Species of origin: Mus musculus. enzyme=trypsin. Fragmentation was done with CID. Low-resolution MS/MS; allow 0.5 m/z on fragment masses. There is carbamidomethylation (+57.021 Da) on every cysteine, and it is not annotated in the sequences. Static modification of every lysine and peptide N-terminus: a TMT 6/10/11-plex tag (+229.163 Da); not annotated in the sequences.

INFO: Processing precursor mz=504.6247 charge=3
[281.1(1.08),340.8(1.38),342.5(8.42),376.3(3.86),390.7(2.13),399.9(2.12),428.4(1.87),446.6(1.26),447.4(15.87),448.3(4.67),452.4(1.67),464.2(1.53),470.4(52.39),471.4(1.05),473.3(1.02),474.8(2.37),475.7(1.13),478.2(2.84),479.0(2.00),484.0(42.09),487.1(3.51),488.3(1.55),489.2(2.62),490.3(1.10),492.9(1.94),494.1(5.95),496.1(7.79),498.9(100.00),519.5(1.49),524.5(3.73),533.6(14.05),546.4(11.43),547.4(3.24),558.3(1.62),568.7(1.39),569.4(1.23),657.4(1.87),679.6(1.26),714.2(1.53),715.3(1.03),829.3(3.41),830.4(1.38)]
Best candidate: DAAAVGN(+0.98)HVAK
Confidence in the match: 95%
Alternatives: none close
Modified residues: deamidation on N7
Calculated monoisotopic mass: 1510.8509 Da
Error: +0.9 ppm
Explained intensity: 67%
Cleavages seen: 6 of 10
Order taken from the database: D1-A3, A4-G6
Assignments:
mz,ion
498.9,parent-H2O+++
484.0,b8++
447.4,y2
533.6,b9++
546.4,y3
342.5,y4++
448.3,y2 13C
376.3,y1
487.1,b3
829.3,b7
547.4,y3 13C
474.8,b8-H2O++
399.9,y5++
488.3,b3 13C
830.4,b7 13C